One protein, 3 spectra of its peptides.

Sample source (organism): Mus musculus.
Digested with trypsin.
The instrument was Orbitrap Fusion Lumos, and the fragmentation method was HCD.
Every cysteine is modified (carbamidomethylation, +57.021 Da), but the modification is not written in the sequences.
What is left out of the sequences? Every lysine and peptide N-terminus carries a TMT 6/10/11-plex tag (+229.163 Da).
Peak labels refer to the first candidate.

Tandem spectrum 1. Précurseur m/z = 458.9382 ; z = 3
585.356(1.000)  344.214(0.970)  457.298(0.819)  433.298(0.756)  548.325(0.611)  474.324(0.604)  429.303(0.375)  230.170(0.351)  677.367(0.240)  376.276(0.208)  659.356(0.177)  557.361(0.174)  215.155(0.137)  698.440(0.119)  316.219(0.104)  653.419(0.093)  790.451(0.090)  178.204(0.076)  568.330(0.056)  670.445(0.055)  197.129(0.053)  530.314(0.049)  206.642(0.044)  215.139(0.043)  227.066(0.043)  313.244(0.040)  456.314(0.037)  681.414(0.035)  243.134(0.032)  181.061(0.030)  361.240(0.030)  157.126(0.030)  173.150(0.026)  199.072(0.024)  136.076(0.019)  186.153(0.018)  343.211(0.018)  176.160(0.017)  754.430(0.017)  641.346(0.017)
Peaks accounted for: [(376.28, "y1 +K"), (433.30, "y2 +G"), (548.33, "y3 +D"), (677.37, "y4 +E"), (790.45, "y5 +L"), (344.21, "b1 +N"), (457.30, "b2 +I"), (585.36, "b3 +Q"), (698.44, "b4 +L"), (530.31, "y3-H2O"), (659.36, "y4-H2O"), (568.33, "b3-NH3"), (681.41, "b4-NH3"), (316.22, "a1"), (429.30, "a2"), (557.36, "a3"), (670.45, "a4"), (215.14, "int LE-CO"), (243.13, "int LE"), (230.17, "tag ion")]
First choice: NIQLEDGK
How sure: confident, 99%

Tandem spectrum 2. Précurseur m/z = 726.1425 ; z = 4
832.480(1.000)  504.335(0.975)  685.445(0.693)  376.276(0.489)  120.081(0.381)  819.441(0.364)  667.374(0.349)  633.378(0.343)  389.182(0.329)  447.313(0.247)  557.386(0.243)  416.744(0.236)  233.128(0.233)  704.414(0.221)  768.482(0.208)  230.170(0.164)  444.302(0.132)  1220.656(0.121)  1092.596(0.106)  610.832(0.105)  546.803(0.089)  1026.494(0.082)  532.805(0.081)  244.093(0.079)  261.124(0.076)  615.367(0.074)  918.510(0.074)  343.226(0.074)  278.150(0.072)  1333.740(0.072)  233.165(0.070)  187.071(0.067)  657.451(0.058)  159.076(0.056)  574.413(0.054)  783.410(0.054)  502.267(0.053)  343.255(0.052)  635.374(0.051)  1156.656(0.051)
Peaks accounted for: [(376.28, "y1 +K"), (447.31, "y2 +A"), (504.34, "y3 +G"), (633.38, "y4 +E"), (704.41, "y5 +A"), (819.44, "y6 +D"), (918.51, "y7 +V"), (343.26, "b1 +L"), (444.30, "b2 +T"), (557.39, "b3 +L"), (685.45, "b4 +Q"), (832.48, "b5 +M[+15.9949]"), (1092.60, "b7 +PY"), (1220.66, "b8 +Q"), (1333.74, "b9 +L"), (615.37, "y4-H2O"), (768.48, "b5-CH4SO"), (1156.66, "b8-CH4SO"), (657.45, "a4"), (159.08, "int GE-CO"), (187.07, "int GE"), (233.13, "int PY-CO"), (244.09, "int GGE"), (261.12, "int PY"), (389.18, "int LQM[+15.9949]"), (502.27, "int PYQL"), (120.08, "immonium F"), (230.17, "tag ion")]
First choice: LTLQM[+15.9949]PYQLFIGGEFVDAEGAK
How sure: confident, 99%

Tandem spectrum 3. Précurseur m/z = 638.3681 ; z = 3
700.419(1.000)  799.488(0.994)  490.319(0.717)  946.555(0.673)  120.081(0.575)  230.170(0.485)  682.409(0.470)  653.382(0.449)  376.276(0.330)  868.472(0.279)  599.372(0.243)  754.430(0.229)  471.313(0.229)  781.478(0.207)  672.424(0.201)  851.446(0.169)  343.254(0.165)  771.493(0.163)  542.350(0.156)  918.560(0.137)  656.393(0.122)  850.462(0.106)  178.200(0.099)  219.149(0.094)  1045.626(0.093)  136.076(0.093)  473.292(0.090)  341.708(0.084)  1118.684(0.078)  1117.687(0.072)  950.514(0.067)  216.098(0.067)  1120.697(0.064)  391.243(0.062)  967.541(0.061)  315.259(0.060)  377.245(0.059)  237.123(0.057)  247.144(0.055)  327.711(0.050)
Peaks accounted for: [(376.28, "y1 +K"), (490.32, "y2 +N"), (653.38, "y3 +Y"), (754.43, "y4 +T"), (868.47, "y5 +N"), (967.54, "y6 +V"), (343.25, "b1 +L"), (471.31, "b2 +Q"), (542.35, "b3 +A"), (599.37, "b4 +G"), (700.42, "b5 +T"), (799.49, "b6 +V"), (946.56, "b7 +F"), (1045.63, "b8 +V"), (473.29, "y2-NH3"), (850.46, "y5-H2O"), (851.45, "y5-NH3"), (950.51, "y6-NH3"), (682.41, "b5-H2O"), (781.48, "b6-H2O"), (315.26, "a1"), (672.42, "a5"), (771.49, "a6"), (918.56, "a7"), (216.10, "int NT"), (219.15, "int VF-CO"), (247.14, "int VF"), (120.08, "immonium F"), (136.08, "immonium Y"), (230.17, "tag ion")]
First choice: LQAGTVFVNTYNK
How sure: confident, 99%

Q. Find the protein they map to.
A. Cytosolic 10-formyltetrahydrofolate dehydrogenase (Aldh1l1, Q8R0Y6).

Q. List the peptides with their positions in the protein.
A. NIQLEDGK (291-298), LTLQMPYQLFIGGEFVDAEGAK (416-437), LQAGTVFVNTYNK (853-865).

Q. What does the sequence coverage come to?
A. Residues covered: 43; residues in the protein: 902; coverage: 5%.